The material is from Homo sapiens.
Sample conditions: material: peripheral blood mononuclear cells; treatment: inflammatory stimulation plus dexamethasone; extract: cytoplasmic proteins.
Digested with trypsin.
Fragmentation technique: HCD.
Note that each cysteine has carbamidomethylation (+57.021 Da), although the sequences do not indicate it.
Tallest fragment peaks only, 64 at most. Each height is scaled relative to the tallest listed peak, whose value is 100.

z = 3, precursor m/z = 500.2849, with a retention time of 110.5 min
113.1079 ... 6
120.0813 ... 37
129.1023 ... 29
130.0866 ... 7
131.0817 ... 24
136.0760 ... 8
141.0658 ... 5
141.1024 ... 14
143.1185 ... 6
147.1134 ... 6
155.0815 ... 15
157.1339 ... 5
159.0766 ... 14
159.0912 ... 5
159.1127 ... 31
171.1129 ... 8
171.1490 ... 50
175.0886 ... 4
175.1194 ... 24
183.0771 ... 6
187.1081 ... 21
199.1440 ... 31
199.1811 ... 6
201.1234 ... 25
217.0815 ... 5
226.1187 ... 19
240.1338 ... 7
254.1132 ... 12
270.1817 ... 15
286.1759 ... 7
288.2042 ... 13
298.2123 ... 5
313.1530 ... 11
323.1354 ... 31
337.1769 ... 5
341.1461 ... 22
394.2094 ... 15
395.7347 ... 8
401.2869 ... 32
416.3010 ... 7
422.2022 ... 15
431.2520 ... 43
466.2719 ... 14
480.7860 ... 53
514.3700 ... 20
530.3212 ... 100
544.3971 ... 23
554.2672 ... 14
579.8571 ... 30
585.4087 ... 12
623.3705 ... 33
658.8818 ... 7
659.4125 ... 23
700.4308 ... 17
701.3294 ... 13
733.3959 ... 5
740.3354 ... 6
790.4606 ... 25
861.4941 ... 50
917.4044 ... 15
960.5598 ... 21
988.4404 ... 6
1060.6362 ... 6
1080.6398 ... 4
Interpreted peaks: 147.1134 [y1]; 416.3010 [y3]; 544.3971 [y4]; 659.4125 [y5]; 790.4606 [y6]; 395.7347 [y6 2+]; 861.4941 [y7]; 431.2520 [y7 2+]; 960.5598 [y8]; 480.7860 [y8 2+]; 530.3212 [y9 2+]; 579.8571 [y10 2+]; 623.3705 [y11 2+]; 658.8818 [y12 2+]; 183.0771 [b2]; 254.1132 [b3]; 341.1461 [b4]; 129.1023 [y1-H2O]; 130.0866 [y1-NH3]; 323.1354 [b4-H2O]; 422.2022 [b5-H2O]; 155.0815 [a2]; 226.1187 [a3]; 313.1530 [a4]; 131.0817 [int. AS-CO]; 141.0658 [int. AS-H2O]; 143.1185 [int. VA-CO]; 159.0766 [int. AS]; 159.1127 [int. SV-CO]; 171.1129 [int. VA]; 171.1490 [int. VV-CO]; 187.1081 [int. SV]; 199.1440 [int. VV]; 270.1817 [int. VVA]; 286.1759 [int. SVV]; 298.2123 [int. VVV]
What it could be:
1. (-17.03)-QAASVVVAMDKLRK - very strong
Modified residues: cyclisation to pyroglutamate on the N-terminus | Calculated mass: 1497.8337 Da | Error: -0.6 ppm | Intensity explained: 70% | Bond coverage: 11 of 13 | Taxon: Homo sapiens | Observed mass: 1497.833 Da